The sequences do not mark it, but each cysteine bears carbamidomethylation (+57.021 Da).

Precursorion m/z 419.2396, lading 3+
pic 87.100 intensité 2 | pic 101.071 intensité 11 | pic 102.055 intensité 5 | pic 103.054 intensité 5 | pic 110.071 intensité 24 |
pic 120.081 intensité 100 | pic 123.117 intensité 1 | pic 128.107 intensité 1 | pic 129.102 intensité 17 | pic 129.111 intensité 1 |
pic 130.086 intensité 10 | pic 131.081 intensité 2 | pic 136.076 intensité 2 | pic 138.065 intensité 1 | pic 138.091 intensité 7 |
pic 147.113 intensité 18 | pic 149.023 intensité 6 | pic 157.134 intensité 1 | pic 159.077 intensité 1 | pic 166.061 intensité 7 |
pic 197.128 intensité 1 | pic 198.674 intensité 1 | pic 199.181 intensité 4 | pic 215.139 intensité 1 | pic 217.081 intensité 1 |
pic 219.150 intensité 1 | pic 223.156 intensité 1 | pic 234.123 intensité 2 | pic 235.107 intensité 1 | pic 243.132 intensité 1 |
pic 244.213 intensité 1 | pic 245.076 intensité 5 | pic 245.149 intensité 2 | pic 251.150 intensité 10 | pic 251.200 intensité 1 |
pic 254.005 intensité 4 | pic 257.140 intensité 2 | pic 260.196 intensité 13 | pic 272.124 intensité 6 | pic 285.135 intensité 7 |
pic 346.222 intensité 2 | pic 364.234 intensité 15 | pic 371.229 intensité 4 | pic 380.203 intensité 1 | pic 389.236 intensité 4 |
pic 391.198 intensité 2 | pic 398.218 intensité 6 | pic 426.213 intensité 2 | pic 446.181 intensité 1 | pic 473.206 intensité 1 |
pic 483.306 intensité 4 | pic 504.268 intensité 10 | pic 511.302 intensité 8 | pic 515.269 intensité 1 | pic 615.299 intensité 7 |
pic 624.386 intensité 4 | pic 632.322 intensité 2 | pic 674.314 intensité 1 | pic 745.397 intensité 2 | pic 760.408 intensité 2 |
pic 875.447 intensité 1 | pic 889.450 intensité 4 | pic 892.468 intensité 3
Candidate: LIHFLQDELK (99%)
PTMs: none
Formula: C59H94N14O16
Theoretical neutral mass: 1254.6972 Da
Mass error: -0.2 ppm
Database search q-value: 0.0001
Source protein: Isocitrate dehydrogenase [NADP] (CV728_07755, A0A518YH85)
Measured neutral mass: 1254.697 Da
Marked peaks:
* 101.071 = Q immonium
* 102.055 = E immonium
* 110.071 = H immonium
* 120.081 = F immonium
* 129.102 = y1-H2O
* 130.086 = y1-NH3
* 147.113 = y1
* 199.181 = a2
* 215.139 = int(EL-CO)
* 217.081 = int(DE-CO)
* 223.156 = int(IH-CO)
* 243.132 = int(EL)
* 245.076 = int(DE)
* 251.150 = int(IH)
* 257.140 = int(HF-CO)
* 260.196 = y2
* 285.135 = int(HF)
* 346.222 = b3-H2O
* 364.234 = b3
* 371.229 = y3-H2O
* 389.236 = y3
* 398.218 = int(IHF)
* 483.306 = a4
* 504.268 = y4
* 511.302 = b4
* 515.269 = y8++
* 615.299 = y5-NH3
* 624.386 = b5
* 632.322 = y5
* 745.397 = y6
* 875.447 = y7-NH3
* 892.468 = y7

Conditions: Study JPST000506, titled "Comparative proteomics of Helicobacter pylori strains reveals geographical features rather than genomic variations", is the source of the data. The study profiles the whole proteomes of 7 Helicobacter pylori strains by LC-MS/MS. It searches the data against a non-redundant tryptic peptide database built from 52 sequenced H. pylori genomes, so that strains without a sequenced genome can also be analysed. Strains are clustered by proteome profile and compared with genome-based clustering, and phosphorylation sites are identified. The sample: organism: Helicobacter pylori. enzyme=trypsin.